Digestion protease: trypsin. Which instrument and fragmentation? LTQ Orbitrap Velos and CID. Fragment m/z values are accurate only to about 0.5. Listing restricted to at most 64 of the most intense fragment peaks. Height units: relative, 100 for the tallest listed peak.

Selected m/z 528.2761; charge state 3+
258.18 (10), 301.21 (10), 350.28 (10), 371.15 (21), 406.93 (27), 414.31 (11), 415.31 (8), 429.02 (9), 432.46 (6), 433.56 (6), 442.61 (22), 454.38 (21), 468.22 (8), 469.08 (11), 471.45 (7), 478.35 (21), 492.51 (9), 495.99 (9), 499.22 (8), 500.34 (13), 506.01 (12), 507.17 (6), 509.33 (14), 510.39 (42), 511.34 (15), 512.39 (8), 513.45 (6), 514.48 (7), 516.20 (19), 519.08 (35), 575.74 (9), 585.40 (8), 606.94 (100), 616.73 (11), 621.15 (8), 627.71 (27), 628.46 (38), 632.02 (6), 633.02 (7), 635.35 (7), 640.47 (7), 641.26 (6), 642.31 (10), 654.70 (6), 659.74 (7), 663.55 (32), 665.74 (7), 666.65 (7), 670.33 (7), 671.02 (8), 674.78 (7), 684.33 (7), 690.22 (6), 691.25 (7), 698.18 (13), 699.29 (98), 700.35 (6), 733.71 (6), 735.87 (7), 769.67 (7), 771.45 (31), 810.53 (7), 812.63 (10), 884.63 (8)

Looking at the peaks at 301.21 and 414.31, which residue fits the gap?
gap=113.10; residue=leucine or isoleucine (L/I); residue mass=113.08

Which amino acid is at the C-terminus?
K (lysine).

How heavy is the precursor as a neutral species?
Neutral mass: 1581.806 Da; formula: (m/z − 1.00728) × 3.

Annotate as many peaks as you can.
258.18 b3 | 301.21 y3 | 350.28 y7^2 | 371.15 b4 | 406.93 y8^2 | 414.31 y4 | 468.22 b5 | 478.35 b10^2 | 519.08 b11-18^2 | 585.40 b12^2 | 606.94 y12^2 | 628.46 y6 | 640.47 b7 | 642.31 b13^2 | 663.55 y13^2 | 699.29 y7 or y14^2 | 771.45 b8 | 812.63 y8 | 884.63 b9

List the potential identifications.
DAAIPDGMIAVDIGPK 99%

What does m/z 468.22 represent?
Ion b5 is the peak at m/z 468.22: the first 5 residues (DAAIP), charge 1+.

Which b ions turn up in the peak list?
b3, b4, b5, b7, b8, b9, b10, b12 and b13.

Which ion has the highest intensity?
m/z 606.94 is labelled y12^2, which refers to the last 12 residues (PDGMIAVDIGPK), charge 2+.

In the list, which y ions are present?
y3, y4, y6, y7, y8, y12 and y13.